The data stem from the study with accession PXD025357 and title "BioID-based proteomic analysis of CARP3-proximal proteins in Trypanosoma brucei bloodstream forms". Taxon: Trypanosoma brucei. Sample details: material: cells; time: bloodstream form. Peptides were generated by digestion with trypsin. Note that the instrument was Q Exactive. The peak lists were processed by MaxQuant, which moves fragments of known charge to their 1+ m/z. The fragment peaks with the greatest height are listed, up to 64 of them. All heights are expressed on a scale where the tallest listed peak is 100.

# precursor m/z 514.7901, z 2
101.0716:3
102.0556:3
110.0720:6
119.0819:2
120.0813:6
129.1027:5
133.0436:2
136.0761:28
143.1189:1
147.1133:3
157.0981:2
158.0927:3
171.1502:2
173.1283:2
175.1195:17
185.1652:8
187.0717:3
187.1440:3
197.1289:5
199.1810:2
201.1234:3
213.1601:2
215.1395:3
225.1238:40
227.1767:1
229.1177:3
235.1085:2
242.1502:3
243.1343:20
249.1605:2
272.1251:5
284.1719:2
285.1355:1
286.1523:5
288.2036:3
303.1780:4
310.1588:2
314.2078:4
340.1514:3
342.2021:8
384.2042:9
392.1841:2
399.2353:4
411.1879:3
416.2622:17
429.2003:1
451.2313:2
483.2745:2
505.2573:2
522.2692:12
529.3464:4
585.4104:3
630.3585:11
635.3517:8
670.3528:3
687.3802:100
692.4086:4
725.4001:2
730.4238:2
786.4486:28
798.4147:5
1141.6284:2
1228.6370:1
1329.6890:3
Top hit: (+42.01)-SLVGDVLQR 0.99
PTMs: acetylation on the N-terminus
Elemental formula: C44H77N13O15
Precursor error: -0.5 ppm
Share of listed intensity explained: 66%
Backbone bonds with an ion: 6 of 8
Stretches of unproven order: S1-L2, D5-V6
Identified fragments:
ion	m/z
y1 +R	175.1195
y2 +Q	303.1780
y3 +L	416.2622
y5 +DV	630.3585
y6 +G	687.3802
y7 +V	786.4486
b2 +(+42.01)-SL	243.1343
b3 +V	342.2021
y1-NH3	158.0927
y2-NH3	286.1523
y3-NH3	399.2353
y6-NH3	670.3528
b2-H2O	225.1238
a1	102.0556
a2	215.1395
a3	314.2078
int VG-CO	129.1027
int VG	157.0981
int LV-CO	185.1652
int LV	213.1601
int LQ	242.1502
int VGD	272.1251
imm(Q)	101.0716